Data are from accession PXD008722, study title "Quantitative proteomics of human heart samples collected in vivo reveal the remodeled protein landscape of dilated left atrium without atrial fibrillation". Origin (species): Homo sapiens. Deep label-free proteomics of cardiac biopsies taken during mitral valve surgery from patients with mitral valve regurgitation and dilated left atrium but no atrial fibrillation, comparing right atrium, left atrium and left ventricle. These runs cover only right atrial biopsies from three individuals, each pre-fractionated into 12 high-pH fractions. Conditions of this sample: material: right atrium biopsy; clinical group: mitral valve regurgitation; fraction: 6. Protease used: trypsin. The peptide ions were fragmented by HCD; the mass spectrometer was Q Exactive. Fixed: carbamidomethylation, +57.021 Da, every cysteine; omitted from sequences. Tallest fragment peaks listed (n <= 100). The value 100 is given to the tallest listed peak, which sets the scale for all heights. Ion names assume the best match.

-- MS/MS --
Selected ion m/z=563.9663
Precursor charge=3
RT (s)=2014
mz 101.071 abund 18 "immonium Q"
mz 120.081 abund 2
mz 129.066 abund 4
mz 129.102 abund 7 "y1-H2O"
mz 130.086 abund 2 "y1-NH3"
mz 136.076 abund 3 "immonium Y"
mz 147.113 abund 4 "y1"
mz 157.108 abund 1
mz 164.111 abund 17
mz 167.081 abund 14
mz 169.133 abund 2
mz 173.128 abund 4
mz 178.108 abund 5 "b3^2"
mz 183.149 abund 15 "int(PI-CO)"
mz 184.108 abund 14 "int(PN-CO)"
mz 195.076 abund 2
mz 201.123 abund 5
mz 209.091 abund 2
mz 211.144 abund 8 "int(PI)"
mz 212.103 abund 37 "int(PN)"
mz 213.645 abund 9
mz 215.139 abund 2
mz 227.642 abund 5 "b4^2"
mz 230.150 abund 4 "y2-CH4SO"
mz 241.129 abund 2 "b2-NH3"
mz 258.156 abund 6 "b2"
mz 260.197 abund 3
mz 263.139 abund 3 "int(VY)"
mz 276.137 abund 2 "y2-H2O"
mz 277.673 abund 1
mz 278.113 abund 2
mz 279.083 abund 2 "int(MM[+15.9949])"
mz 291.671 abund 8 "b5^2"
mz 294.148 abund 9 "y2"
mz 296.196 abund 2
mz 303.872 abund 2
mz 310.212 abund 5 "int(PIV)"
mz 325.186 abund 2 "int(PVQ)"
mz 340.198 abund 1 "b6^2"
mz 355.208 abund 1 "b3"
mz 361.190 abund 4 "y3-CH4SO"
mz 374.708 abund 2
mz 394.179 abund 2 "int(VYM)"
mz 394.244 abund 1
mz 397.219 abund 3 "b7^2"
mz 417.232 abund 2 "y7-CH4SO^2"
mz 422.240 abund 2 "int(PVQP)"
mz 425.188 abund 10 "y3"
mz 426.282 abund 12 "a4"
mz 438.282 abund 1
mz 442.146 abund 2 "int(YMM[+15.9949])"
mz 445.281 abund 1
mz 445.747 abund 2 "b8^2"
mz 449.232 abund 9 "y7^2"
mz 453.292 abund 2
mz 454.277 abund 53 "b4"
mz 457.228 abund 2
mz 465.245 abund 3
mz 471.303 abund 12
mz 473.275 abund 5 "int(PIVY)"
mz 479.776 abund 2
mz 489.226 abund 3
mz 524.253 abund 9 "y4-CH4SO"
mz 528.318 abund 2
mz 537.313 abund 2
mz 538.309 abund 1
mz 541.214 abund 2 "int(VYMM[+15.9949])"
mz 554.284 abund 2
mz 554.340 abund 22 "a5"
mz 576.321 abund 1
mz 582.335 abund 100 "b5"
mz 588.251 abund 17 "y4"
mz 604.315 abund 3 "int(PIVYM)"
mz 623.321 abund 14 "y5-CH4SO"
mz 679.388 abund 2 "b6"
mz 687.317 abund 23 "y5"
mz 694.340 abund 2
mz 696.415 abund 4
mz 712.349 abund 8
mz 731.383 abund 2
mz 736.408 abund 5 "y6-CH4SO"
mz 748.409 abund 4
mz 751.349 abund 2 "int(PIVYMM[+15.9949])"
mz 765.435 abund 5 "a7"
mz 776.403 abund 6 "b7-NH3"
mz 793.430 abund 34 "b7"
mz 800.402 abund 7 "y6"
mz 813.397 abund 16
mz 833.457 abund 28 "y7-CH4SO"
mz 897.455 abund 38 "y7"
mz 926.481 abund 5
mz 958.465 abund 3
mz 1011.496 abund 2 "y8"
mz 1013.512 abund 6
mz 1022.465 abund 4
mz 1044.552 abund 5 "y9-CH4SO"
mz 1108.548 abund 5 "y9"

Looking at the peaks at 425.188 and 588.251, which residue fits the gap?
Spacing 163.063 -> tyrosine (Y), residue mass 163.063.

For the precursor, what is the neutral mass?
1688.877 Da, from (m/z − 1.00728) × 3.

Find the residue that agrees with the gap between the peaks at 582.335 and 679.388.
Here the gap is 97.053, a match for proline (P) with its residue mass of 97.053.

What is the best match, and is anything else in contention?
RTPVQPNPIVYMM[+15.9949]K, 99%